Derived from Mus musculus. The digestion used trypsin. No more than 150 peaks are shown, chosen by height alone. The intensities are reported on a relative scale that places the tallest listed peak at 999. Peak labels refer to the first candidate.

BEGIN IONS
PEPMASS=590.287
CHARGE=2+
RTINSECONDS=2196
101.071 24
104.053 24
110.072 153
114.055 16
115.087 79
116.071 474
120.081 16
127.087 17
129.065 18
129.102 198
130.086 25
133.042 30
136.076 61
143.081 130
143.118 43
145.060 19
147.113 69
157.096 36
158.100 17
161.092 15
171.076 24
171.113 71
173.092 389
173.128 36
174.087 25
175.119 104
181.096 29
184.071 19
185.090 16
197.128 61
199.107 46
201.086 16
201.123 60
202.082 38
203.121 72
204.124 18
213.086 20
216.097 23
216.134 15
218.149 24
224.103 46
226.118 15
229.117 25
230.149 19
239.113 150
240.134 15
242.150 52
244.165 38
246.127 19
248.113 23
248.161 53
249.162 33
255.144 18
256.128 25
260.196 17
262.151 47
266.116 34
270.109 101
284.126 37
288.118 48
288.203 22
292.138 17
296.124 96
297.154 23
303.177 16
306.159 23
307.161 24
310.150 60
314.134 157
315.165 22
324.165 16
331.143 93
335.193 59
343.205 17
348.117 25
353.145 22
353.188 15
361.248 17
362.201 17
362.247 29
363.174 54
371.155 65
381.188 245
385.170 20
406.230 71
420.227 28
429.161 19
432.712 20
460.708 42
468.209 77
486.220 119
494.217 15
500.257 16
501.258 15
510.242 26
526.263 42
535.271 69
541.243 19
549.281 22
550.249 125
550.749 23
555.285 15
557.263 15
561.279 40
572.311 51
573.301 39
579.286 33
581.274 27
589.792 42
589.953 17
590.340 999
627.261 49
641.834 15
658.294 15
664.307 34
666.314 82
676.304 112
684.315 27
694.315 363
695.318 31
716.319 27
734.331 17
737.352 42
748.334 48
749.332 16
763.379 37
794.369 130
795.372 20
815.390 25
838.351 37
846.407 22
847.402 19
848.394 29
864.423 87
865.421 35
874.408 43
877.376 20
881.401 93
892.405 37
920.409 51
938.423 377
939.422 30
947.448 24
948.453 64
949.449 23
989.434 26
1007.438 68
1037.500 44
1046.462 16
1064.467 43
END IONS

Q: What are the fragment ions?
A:
| m/z | ion |
|---|---|
| 104.053 | immonium M |
| 115.087 | a2 |
| 129.102 | y1-H2O |
| 130.086 | y1-NH3 |
| 143.081 | b2 |
| 147.113 | y1 |
| 184.071 | GSG-H2O internal |
| 202.082 | GSG internal |
| 216.097 | SGA internal |
| 230.149 | y2-H2O |
| 242.150 | b3 |
| 248.161 | y2 |
| 270.109 | EAS-H2O internal |
| 288.118 | EAS internal |
| 315.165 | AVGS internal |
| 335.193 | y3 |
| 406.230 | y4 |
| 460.708 | y10-H2O++ |
| 510.242 | y11-H2O++ |
| 535.271 | y5 |
| 666.314 | y6 |
| 737.352 | y7 |
| 794.369 | y8 |
| 795.372 | y8 iso1 |
| 881.401 | y9 |
| 920.409 | y10-H2O |
| 938.423 | y10 |
| 939.422 | y10 iso1 |
| 1037.500 | y11 |

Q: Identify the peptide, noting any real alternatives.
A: AAVGSGAMEASTK, probability 99%

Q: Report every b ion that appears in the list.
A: b2 and b3.